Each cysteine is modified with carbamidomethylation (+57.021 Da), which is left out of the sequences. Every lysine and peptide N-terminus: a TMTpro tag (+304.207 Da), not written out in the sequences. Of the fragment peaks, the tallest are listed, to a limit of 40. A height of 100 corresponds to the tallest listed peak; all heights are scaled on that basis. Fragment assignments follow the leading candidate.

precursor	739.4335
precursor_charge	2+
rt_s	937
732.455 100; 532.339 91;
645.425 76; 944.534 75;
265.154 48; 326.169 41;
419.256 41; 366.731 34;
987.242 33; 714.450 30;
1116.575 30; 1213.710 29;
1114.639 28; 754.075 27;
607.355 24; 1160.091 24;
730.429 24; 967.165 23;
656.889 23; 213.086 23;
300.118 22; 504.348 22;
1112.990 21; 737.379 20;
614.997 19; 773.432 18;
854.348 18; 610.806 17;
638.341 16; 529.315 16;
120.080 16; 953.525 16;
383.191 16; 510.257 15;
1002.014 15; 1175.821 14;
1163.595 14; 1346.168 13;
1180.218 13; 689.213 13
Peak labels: 265.154: y2 | 419.256: b1 | 532.339: b2 | 645.425: b3 | 732.455: b4 | 944.534: b6 | 1114.639: b8 | 1213.710: b9 | 714.450: b4-H2O | 504.348: a2 | 730.429: p-H2O 2+ | 213.086: internal-PD | 300.118: internal-SPD | 326.169: internal-PDL | 383.191: internal-PDLG | 120.080: Imm-F
Proposed sequence: NLISPDLGVVF, almost certain
Mods: only the fixed ones
Elemental formula: C63[13C]7H113N13[15N]2O19
Mass error: +0.8 ppm
Cleavages seen: 7 of 10
Organism: Homo sapiens
Neutral mass: 1476.852 Da
Peptide ends: one end was not made by the enzyme

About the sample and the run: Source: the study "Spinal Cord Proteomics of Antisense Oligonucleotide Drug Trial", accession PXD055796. Source organism: Homo sapiens. The sample: run type: fraction series; material: spinal cord tissue; extract: high-pH reversed-phase peptide fraction; fraction: 05. The digest was prepared with trypsin. Fragmentation was carried out by HCD, with Orbitrap Astral as the instrument.